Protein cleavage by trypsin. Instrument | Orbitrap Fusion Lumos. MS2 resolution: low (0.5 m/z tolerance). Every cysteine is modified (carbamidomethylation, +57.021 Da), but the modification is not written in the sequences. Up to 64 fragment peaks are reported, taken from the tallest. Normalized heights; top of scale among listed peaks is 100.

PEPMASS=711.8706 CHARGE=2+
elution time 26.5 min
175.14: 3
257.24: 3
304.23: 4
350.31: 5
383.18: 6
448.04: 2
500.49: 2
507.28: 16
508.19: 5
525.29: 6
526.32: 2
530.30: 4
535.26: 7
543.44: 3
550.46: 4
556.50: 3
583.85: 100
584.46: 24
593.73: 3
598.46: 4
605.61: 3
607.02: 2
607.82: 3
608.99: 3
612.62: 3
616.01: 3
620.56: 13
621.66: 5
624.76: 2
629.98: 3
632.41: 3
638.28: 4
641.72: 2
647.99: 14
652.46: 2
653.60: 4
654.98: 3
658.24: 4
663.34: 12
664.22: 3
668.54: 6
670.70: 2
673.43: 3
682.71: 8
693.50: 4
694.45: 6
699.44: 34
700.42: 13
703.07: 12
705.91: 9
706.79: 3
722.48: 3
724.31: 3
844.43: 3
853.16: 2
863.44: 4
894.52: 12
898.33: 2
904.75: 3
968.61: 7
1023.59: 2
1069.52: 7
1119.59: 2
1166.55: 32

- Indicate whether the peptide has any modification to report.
  Modifications to report: none.

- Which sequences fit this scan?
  {"KKPPQGQEPEER": "98%"}

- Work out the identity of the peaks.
  - y_1+, 175.14
- b_2+, 257.24
- y_2+, 304.23
- y_4+, 530.30
- y_10++, 583.85
- y_11++, 647.99
- precursor-H2O++, 703.07
- y_7+, 844.43
- y_9+, 1069.52
- b_10+, 1119.59
- y_10+, 1166.55

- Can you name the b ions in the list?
  b2 and b10.